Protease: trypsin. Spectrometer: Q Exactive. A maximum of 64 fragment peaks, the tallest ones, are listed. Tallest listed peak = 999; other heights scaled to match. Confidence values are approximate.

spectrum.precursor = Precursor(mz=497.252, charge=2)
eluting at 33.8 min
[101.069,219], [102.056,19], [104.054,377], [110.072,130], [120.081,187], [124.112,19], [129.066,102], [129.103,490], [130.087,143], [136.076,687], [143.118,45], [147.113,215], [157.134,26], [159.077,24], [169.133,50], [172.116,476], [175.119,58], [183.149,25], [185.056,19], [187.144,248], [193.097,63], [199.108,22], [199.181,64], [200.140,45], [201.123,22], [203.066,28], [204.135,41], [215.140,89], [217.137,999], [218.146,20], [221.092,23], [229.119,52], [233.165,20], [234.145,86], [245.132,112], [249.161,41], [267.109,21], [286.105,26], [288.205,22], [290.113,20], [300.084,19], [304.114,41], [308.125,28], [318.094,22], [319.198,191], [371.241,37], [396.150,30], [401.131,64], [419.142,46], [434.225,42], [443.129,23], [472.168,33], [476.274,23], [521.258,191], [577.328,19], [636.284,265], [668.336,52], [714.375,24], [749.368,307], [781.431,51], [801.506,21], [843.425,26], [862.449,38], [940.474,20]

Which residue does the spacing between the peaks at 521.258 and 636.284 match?
Peak-to-peak difference 115.026; matches aspartate (D), residue mass 115.027.

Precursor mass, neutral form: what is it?
From (m/z − 1.00728) × 2 we get 992.489 Da.

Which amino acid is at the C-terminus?
The residue is lysine (K).

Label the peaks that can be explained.
147.11: y1 | 319.20: y3 | 434.23: y4 | 521.26: y5 | 636.28: y6 | 749.37: y7 | 862.45: y8 | 245.13: b2 | 129.10: y1-H2O | 130.09: y1-NH3 | 200.14: y2-H2O | 201.12: y2-NH3 | 217.14: a2 | 185.06: internal DS-H2O | 203.07: internal DS | 229.12: internal LD | 286.11: internal SDT-H2O | 300.08: internal DSD-H2O | 304.11: internal SDT | 318.09: internal DSD | 419.14: internal DSDT | 104.05: immonium M

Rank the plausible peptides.
MLLDSDTAK
Probability correct: 99%
Alternative assignments: nothing close
Apparently also in the isolation window: GASGYLPEHTLESK/3 at m/z 496.92, with 129.07: b2 | 234.15: y2 | 476.27: y4 | 714.38: y6 | 843.43: y7 | 940.47: y8